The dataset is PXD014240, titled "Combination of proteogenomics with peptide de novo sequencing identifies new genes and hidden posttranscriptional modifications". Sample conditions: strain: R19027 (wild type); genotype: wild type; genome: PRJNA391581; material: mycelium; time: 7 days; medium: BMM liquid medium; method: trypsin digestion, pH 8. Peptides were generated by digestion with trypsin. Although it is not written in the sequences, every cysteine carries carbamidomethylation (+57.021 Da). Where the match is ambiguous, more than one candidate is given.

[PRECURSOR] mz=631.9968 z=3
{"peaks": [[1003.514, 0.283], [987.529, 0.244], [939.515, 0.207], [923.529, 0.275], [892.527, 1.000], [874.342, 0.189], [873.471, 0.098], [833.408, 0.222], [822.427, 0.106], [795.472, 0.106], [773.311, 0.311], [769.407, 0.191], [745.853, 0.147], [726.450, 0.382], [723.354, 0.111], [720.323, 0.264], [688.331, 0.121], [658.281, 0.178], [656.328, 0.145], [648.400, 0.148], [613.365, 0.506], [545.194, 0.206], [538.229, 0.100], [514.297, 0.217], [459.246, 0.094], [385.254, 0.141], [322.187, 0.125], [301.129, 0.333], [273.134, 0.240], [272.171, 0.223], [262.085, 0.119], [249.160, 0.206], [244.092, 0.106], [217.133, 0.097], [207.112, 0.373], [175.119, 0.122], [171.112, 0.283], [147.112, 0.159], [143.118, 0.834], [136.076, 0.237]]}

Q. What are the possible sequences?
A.
- HYEDLN[+0.9840]TKPFFAGLIK	99%

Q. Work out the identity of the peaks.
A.
- imm Y, 136.076
- y1, 147.112
- a2, 273.134
- b2, 301.129
- b4, 545.194
- y6, 648.400
- b5, 658.281
- b6, 773.311
- y7, 795.472
- b7, 874.342
- y8, 892.527

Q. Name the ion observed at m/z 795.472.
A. m/z 795.472 is assigned as y7, that is, the last 7 residues (FFAGLIK), charge 1+.